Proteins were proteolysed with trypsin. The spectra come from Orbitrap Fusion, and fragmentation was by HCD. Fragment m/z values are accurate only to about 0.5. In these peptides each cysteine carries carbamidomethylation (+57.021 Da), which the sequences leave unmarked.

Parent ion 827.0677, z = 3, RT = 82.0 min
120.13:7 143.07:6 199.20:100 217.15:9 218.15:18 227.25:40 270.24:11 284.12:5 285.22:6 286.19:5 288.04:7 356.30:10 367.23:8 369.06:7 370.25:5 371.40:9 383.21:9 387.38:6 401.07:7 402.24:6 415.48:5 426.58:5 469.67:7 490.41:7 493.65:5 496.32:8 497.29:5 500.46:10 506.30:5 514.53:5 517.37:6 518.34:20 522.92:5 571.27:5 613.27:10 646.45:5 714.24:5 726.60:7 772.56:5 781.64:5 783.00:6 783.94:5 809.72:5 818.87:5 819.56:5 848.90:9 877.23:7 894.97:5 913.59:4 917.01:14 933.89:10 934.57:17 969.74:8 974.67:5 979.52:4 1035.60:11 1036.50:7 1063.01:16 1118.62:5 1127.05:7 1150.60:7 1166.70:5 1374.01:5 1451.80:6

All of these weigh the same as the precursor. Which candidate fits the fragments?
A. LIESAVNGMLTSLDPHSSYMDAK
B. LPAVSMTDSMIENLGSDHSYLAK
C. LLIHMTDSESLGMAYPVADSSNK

Choice A, LIESAVNGMLTSLDPHSSYMDAK. Number of matched b and y ions: 19 for A, 2 for B and 5 for C.

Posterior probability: 0.99
What each peak is: a2 (199.20), b2 (227.25), y9^2 (518.34), y2 (218.15), y9 (1035.60), b6 (613.27), b3 (356.30), y17^2 (933.89), b5-H2O (496.32), y10 (1150.60), y9 13C (1036.50), y16^2 (877.23), y21^2 (1127.05), y13^2 (726.60), y13 (1451.80), y14^2 (783.00), b5 (514.53)